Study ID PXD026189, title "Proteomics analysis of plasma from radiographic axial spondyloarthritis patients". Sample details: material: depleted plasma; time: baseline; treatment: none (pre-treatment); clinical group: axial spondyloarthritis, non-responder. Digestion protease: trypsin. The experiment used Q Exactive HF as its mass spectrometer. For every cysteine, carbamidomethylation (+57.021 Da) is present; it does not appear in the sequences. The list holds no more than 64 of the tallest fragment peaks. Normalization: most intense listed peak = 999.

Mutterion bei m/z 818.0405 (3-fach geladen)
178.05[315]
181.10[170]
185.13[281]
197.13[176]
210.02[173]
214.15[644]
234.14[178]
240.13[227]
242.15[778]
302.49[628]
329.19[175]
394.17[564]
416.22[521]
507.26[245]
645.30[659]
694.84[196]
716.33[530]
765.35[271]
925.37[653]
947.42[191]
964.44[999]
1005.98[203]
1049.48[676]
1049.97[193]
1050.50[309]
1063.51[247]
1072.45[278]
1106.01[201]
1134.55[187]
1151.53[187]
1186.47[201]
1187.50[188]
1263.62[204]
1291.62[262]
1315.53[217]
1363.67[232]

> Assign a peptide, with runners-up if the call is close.
QIVVDKYYQENFCEQ(+0.98)ICSK [fairly high, 95%]

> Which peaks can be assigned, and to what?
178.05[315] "n/a"
181.10[170] "n/a"
185.13[281] "n/a"
197.13[176] "n/a"
210.02[173] "n/a"
214.15[644] "a2"
234.14[178] "y2"
240.13[227] "n/a"
242.15[778] "b2"
302.49[628] "n/a"
329.19[175] "n/a"
394.17[564] "y3"
416.22[521] "n/a"
507.26[245] "y4"
645.30[659] "n/a"
694.84[196] "n/a"
716.33[530] "n/a"
765.35[271] "y6"
925.37[653] "y7"
947.42[191] "n/a"
964.44[999] "b15-18^2"
1005.98[203] "n/a"
1049.48[676] "n/a"
1049.97[193] "n/a"
1050.50[309] "n/a"
1063.51[247] "n/a"
1072.45[278] "y8"
1106.01[201] "y17^2"
1134.55[187] "n/a"
1151.53[187] "n/a"
1186.47[201] "y9"
1187.50[188] "n/a"
1263.62[204] "n/a"
1291.62[262] "n/a"
1315.53[217] "y10"
1363.67[232] "b11-17"

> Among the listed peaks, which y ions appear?
y2, y3, y4, y6, y7, y8, y9, y10 and y17.